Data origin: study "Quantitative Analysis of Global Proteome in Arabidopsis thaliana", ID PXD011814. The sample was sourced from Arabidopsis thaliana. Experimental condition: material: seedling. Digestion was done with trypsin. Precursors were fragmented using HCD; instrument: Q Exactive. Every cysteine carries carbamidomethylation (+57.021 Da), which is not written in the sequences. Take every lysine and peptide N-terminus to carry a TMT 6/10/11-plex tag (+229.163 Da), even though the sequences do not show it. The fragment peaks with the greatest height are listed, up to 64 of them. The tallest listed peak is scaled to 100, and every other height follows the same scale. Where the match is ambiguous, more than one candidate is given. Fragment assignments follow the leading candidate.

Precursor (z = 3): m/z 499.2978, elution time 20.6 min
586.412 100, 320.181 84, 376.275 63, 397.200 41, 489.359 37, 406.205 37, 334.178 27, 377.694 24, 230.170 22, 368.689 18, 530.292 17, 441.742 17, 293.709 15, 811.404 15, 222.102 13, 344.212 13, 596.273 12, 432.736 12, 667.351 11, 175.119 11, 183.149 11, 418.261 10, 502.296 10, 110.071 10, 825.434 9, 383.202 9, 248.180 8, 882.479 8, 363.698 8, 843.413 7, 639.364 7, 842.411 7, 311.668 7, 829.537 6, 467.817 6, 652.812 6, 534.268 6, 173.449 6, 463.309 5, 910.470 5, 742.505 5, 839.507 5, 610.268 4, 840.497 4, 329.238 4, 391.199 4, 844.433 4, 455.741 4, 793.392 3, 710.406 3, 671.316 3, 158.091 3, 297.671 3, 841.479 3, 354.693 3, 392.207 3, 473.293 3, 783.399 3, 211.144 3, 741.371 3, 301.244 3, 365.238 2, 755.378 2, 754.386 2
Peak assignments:
376.28	y1
489.36	y2
586.41	y3
293.71	y3^2
742.51	y5
829.54	y6
344.21	b1
530.29	b2
667.35	b3
334.18	b3^2
754.39	b4
377.69	b4^2
811.40	b5
406.21	b5^2
910.47	b6
455.74	b6^2
368.69	b4-H2O^2
793.39	b5-H2O
397.20	b5-H2O^2
502.30	a2
882.48	a6
183.15	int(PL-CO)
211.14	int(PL)
110.07	imm. H
230.17	cleaved tag
Best match: NWHSGVPLK, 0.99
Modifications: only the fixed ones
Mass error: +0.2 ppm
Bonds covered: 8 of 8
Measured neutral mass: 1494.872 Da